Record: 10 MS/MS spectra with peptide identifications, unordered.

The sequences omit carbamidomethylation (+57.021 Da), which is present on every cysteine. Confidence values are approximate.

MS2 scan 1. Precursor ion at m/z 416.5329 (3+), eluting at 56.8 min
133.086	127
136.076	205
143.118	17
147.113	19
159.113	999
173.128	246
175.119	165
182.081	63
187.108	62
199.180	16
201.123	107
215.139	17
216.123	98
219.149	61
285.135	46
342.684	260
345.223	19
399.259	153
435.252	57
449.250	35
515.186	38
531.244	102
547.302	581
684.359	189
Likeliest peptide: SVDDFHMALGR (confident)
Annotation:
133.086	127	n/a
136.076	205	n/a
143.118	17	n/a
147.113	19	n/a
159.113	999	a(2)
173.128	246	n/a
175.119	165	y(1)
182.081	63	n/a
187.108	62	b(2)
199.180	16	n/a
201.123	107	n/a
215.139	17	n/a
216.123	98	n/a
219.149	61	n/a
285.135	46	int. FH
342.684	260	y(6)^2+
345.223	19	y(3)
399.259	153	n/a
435.252	57	n/a
449.250	35	n/a
515.186	38	int. DDFH
531.244	102	y(9)^2+
547.302	581	y(5)
684.359	189	y(6)

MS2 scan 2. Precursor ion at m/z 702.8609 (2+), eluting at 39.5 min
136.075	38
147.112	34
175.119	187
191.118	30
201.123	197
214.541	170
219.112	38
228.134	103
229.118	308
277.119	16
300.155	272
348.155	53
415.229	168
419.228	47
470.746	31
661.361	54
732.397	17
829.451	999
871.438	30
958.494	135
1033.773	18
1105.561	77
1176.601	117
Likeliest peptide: VEAFEPAGSVKDR (confident)
Annotation:
136.075	38	n/a
147.112	34	n/a
175.119	187	y(1)
191.118	30	int. AF-28
201.123	197	a(2)
214.541	170	n/a
219.112	38	int. AF
228.134	103	n/a
229.118	308	b(2)
277.119	16	int. FE
300.155	272	b(3)
348.155	53	int. EAF
415.229	168	y(8)^2+
419.228	47	n/a
470.746	31	y(9)-18^2+
661.361	54	y(6)
732.397	17	y(7)
829.451	999	y(8)
871.438	30	n/a
958.494	135	y(9)
1033.773	18	n/a
1105.561	77	y(10)
1176.601	117	y(11)

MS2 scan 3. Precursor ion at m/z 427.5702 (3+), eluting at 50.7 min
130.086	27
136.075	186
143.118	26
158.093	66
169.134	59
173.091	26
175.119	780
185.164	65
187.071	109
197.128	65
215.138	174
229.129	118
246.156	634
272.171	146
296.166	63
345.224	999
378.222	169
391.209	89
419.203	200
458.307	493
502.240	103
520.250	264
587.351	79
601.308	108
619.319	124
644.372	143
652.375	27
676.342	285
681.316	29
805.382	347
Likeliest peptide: EGIHTVGELVAR (confident)
Annotation:
130.086	27	n/a
136.075	186	n/a
143.118	26	n/a
158.093	66	y(1)-17
169.134	59	n/a
173.091	26	n/a
175.119	780	y(1)
185.164	65	n/a
187.071	109	b(2)
197.128	65	n/a
215.138	174	n/a
229.129	118	y(2)-17
246.156	634	y(2)
272.171	146	n/a
296.166	63	n/a
345.224	999	y(3)
378.222	169	n/a
391.209	89	n/a
419.203	200	b(4)-18
458.307	493	y(4)
502.240	103	n/a
520.250	264	b(5)-18
587.351	79	y(5)
601.308	108	n/a
619.319	124	b(6)-18
644.372	143	y(6)
652.375	27	n/a
676.342	285	b(7)-18
681.316	29	n/a
805.382	347	b(8)-18

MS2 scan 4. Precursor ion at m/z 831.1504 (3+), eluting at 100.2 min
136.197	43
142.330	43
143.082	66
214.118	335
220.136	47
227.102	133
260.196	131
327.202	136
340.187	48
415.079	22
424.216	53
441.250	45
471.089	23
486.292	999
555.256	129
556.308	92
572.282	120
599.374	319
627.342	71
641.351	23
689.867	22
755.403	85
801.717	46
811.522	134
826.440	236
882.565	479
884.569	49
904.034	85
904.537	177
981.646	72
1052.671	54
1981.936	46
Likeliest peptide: AAALNMIPTKTGAAQAVALVLPELK (confident)
Annotation:
136.197	43	n/a
142.330	43	n/a
143.082	66	b(2)
214.118	335	b(3)
220.136	47	n/a
227.102	133	int. PE
260.196	131	y(2)
327.202	136	b(4)
340.187	48	int. LPE
415.079	22	n/a
424.216	53	b(5)-17
441.250	45	b(5)
471.089	23	n/a
486.292	999	y(4)
555.256	129	b(6)-17
556.308	92	int. PTKTGA
572.282	120	b(6)
599.374	319	y(5)
627.342	71	n/a
641.351	23	n/a
689.867	22	n/a
755.403	85	n/a
801.717	46	n/a
811.522	134	y(7)
826.440	236	n/a
882.565	479	y(8)
884.569	49	n/a
904.034	85	y(18)^2+
904.537	177	y(18)^2+ isotope
981.646	72	n/a
1052.671	54	y(10)
1981.936	46	n/a

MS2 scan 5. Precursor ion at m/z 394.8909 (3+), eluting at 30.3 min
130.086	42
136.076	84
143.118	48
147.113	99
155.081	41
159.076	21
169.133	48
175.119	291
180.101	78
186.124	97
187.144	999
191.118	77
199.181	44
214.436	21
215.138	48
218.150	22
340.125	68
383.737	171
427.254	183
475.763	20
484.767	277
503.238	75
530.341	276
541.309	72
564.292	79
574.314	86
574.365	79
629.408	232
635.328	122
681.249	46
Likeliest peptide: TIDSHVKNLR (confident)
Annotation:
130.086	42	n/a
136.076	84	n/a
143.118	48	n/a
147.113	99	n/a
155.081	41	n/a
159.076	21	n/a
169.133	48	n/a
175.119	291	y(1)
180.101	78	n/a
186.124	97	n/a
187.144	999	a(2)
191.118	77	n/a
199.181	44	n/a
214.436	21	n/a
215.138	48	b(2)
218.150	22	n/a
340.125	68	int. DSH
383.737	171	y(6)^2+
427.254	183	y(7)^2+
475.763	20	y(8)-18^2+
484.767	277	y(8)^2+
503.238	75	n/a
530.341	276	y(4)
541.309	72	y(9)^2+
564.292	79	n/a
574.314	86	n/a
574.365	79	n/a
629.408	232	y(5)
635.328	122	n/a
681.249	46	n/a

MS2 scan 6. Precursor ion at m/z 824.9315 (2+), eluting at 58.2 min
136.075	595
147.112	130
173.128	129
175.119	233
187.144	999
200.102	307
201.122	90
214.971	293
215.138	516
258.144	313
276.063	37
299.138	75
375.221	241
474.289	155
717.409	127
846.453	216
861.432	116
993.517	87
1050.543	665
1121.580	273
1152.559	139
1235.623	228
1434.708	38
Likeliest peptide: TIAQNAGFEGSVVVEK (confident)
Annotation:
136.075	595	n/a
147.112	130	y(1)
173.128	129	n/a
175.119	233	n/a
187.144	999	a(2)
200.102	307	int. AQ
201.122	90	n/a
214.971	293	n/a
215.138	516	b(2)
258.144	313	y(2)-18
276.063	37	n/a
299.138	75	n/a
375.221	241	y(3)
474.289	155	y(4)
717.409	127	y(7)
846.453	216	y(8)
861.432	116	n/a
993.517	87	y(9)
1050.543	665	y(10)
1121.580	273	y(11)
1152.559	139	n/a
1235.623	228	y(12)
1434.708	38	y(14)

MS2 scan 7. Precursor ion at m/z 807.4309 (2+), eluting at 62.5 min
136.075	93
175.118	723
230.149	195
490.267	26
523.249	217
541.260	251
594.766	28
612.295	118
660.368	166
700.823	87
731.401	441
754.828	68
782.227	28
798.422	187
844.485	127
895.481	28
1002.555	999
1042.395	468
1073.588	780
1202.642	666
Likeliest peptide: (pyro)-QATKEAGTIAGLTVDR (confident)
Annotation:
136.075	93	n/a
175.118	723	y(1)
230.149	195	int. TK
490.267	26	y(4)
523.249	217	b(5)-18
541.260	251	b(5)
594.766	28	n/a
612.295	118	b(6)
660.368	166	y(6)
700.823	87	n/a
731.401	441	y(7)
754.828	68	n/a
782.227	28	n/a
798.422	187	precursor-18^2+
844.485	127	y(8)
895.481	28	n/a
1002.555	999	y(10)
1042.395	468	n/a
1073.588	780	y(11)
1202.642	666	y(12)

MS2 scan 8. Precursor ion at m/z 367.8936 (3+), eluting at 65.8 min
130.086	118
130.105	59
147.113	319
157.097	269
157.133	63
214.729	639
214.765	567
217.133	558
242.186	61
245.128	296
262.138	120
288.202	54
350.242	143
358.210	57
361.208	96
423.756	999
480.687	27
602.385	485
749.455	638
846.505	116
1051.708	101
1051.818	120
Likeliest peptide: GVVPFLKVDK (confident)
Annotation:
130.086	118	y(1)-17
130.105	59	n/a
147.113	319	y(1)
157.097	269	b(2)
157.133	63	n/a
214.729	639	n/a
214.765	567	n/a
217.133	558	int. PF-28
242.186	61	int. LK
245.128	296	int. PF
262.138	120	y(2)
288.202	54	n/a
350.242	143	n/a
358.210	57	int. PFL
361.208	96	y(3)
423.756	999	y(7)^2+
480.687	27	n/a
602.385	485	y(5)
749.455	638	y(6)
846.505	116	y(7)
1051.708	101	n/a
1051.818	120	n/a

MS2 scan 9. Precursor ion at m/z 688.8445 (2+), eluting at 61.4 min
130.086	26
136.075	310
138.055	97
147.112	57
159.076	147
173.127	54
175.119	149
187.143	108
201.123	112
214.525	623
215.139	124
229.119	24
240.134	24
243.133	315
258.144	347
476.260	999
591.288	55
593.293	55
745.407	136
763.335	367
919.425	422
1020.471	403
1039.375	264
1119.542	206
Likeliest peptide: SAVVTGVGDDPFGR (confident)
Annotation:
130.086	26	n/a
136.075	310	n/a
138.055	97	n/a
147.112	57	n/a
159.076	147	b(2)
173.127	54	int. VT-28
175.119	149	y(1)
187.143	108	n/a
201.123	112	int. VT
214.525	623	n/a
215.139	124	n/a
229.119	24	n/a
240.134	24	b(3)-18
243.133	315	n/a
258.144	347	b(3)
476.260	999	y(4)
591.288	55	y(5)
593.293	55	n/a
745.407	136	n/a
763.335	367	y(7)
919.425	422	y(9)
1020.471	403	y(10)
1039.375	264	n/a
1119.542	206	y(11)

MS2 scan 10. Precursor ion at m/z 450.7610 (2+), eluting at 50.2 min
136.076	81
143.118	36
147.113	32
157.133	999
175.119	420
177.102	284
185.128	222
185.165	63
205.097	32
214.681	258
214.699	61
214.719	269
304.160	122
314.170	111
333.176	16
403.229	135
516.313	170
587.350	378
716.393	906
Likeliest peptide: AIEALVER (probable)
Annotation:
136.076	81	n/a
143.118	36	n/a
147.113	32	n/a
157.133	999	a(2)
175.119	420	y(1)
177.102	284	n/a
185.128	222	b(2)
185.165	63	n/a
205.097	32	n/a
214.681	258	n/a
214.699	61	n/a
214.719	269	n/a
304.160	122	y(2)
314.170	111	b(3)
333.176	16	n/a
403.229	135	y(3)
516.313	170	y(4)
587.350	378	y(5)
716.393	906	y(6)

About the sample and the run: For digestion, trypsin was used. Tandem mass spectra were obtained on Q Exactive.